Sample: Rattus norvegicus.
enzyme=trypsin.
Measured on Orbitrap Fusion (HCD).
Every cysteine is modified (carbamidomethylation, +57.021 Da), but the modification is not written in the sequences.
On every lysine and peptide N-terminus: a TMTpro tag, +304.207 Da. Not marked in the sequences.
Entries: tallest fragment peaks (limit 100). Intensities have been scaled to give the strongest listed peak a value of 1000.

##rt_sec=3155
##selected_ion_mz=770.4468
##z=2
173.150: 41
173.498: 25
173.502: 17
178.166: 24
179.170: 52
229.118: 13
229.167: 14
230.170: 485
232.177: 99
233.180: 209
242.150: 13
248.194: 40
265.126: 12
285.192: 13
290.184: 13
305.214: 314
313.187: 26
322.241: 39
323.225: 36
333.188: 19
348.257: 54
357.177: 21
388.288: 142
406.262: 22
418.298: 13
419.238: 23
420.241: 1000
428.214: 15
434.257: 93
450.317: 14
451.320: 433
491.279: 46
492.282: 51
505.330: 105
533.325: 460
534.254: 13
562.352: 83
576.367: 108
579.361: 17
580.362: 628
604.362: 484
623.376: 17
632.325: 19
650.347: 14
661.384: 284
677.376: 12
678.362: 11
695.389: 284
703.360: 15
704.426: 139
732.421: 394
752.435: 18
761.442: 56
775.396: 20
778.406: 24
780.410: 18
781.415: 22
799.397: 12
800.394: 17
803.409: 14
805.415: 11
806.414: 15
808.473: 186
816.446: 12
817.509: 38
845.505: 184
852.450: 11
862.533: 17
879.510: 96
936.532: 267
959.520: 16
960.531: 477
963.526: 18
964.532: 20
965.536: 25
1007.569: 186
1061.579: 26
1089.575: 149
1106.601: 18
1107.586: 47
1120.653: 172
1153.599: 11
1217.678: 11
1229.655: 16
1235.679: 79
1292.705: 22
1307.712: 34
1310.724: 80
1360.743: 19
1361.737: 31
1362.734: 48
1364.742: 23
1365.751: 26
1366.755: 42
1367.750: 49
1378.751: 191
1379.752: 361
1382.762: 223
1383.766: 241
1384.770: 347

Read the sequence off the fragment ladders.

The neutral mass of the precursor (m/z 770.4468, 2+) is 1538.879 Da.

y ions: C-terminus first, starting mass water plus a proton (19.018):
y1 451.320: +432.302 = K(+304.21)
y2 580.362: +129.042 = E
y3 695.389: +115.027 = D
y4 808.473: +113.084 = L/I
y5 879.510: +71.037 = A
y6 936.532: +57.022 = G
y7 1007.569: +71.037 = A
y8 1120.653: +113.084 = L/I
Subtracting the last y ion from MH+: 419.23 = D with the terminal +304.21

b series (read from the N-terminus; start 1.007, a proton):
b1 420.241: +419.234 = D with the terminal +304.21
b2 533.325: +113.084 = L/I
b3 604.362: +71.037 = A
b4 661.384: +57.022 = G
b5 732.421: +71.037 = A
b6 845.505: +113.084 = L/I
b7 960.531: +115.026 = D
b8 1089.575: +129.044 = E
Step from the last b ion to MH+ less water: 432.30 = K(+304.21)

The matching peptide is DLAGALDEK; 1538.880 Da is its calculated mass. These steps cannot tell L from I.

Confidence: confident
Peak identities: 229.118 [int LD] | 242.150 [int LAG] | 305.214 [intact tag] | 313.187 [int LAGA] | 357.177 [int GALD] | 420.241 [b1] | 451.320 [y1] | 505.330 [a2] | 533.325 [b2] | 562.352 [y2-H2O] | 576.367 [a3] | 580.362 [y2] | 604.362 [b3] | 661.384 [b4] | 677.376 [y3-H2O] | 678.362 [y3-NH3] | 695.389 [y3] | 704.426 [a5] | 732.421 [b5] | 761.442 [prec-H2O^2] | 808.473 [y4] | 817.509 [a6] | 845.505 [b6] | 879.510 [y5] | 936.532 [y6] | 960.531 [b7] | 1007.569 [y7] | 1061.579 [a8] | 1089.575 [b8] | 1120.653 [y8]